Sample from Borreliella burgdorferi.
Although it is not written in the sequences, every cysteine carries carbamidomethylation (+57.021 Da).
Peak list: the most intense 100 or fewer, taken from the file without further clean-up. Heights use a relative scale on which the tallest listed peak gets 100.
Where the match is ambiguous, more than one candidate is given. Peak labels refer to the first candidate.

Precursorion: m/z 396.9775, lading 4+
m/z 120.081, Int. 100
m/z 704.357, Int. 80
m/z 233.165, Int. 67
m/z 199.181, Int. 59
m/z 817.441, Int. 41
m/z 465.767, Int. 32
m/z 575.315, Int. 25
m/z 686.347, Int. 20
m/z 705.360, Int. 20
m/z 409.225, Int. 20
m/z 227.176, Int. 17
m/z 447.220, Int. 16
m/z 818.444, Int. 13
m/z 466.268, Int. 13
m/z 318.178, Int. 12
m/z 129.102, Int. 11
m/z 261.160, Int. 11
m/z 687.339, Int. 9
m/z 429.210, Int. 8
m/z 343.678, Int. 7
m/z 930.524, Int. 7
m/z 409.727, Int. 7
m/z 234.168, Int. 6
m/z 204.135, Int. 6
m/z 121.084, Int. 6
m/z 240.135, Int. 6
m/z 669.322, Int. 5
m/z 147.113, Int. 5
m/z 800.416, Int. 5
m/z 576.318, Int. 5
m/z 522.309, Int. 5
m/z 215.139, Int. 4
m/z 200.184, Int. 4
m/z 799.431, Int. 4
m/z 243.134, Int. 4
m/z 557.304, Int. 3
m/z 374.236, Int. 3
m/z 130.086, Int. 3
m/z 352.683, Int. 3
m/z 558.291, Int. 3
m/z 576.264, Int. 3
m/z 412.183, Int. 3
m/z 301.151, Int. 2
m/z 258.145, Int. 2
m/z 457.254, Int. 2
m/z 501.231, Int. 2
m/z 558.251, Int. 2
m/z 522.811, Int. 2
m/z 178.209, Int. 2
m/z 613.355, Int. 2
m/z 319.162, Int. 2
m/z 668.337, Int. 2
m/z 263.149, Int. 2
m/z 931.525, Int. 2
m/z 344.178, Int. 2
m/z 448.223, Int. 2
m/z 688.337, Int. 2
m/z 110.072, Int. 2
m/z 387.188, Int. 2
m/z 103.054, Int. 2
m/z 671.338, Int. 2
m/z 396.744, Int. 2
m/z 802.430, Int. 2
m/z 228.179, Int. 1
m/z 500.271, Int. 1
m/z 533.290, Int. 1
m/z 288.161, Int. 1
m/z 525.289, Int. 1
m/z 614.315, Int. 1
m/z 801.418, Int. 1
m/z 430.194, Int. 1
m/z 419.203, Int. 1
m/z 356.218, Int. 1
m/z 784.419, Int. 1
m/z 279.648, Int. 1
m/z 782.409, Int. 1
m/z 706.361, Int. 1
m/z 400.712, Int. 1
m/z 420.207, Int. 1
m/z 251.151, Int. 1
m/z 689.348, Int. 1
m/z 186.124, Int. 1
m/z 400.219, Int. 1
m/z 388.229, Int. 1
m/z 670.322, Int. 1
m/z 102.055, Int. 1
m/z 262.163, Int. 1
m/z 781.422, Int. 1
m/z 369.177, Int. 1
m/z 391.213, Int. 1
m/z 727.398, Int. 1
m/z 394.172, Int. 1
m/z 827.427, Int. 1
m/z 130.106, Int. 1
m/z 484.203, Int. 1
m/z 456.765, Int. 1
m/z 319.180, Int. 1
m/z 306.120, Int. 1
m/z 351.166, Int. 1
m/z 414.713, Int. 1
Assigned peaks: none
Hits: unknown
Measured neutral mass: 1583.881 Da